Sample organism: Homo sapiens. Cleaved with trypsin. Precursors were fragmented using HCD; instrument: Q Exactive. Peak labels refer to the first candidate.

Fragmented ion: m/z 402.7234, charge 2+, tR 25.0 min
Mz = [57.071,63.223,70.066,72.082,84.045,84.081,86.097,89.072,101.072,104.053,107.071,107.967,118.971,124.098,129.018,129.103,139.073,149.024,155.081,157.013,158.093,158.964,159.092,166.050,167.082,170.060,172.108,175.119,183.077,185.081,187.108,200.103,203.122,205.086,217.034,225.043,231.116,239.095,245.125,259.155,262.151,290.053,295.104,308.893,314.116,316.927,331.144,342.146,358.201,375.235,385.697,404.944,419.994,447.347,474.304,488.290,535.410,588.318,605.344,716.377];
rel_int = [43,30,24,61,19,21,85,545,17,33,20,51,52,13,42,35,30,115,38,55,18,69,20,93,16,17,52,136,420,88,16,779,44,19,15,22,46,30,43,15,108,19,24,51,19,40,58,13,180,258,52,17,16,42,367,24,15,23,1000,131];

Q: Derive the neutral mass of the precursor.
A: The calculation (m/z − 1.00728) × 2 returns 803.432 Da.

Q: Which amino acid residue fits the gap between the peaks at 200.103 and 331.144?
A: Measured gap 131.041 versus residue mass 131.040: a match to methionine (M).

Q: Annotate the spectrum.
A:
  72.082 immonium V
  84.045 immonium Q-NH3
  86.097 immonium L/I
  101.072 immonium Q
  104.053 immonium M
  158.093 y1-NH3
  172.108 a2
  175.119 y1
  183.077 b2-NH3
  200.103 b2
  203.122 internal MV-CO
  231.116 internal MV
  245.125 y2-NH3
  262.151 y2
  314.116 b3-NH3
  331.144 b3
  358.201 y6-H2O^2
  375.235 y3
  474.304 y4
  588.318 y5-NH3
  605.344 y5
  716.377 y6-NH3

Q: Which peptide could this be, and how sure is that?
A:
1. AQMVLSR: 99%

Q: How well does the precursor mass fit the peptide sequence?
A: theoretical_mz=402.7235; error=-0.1 ppm.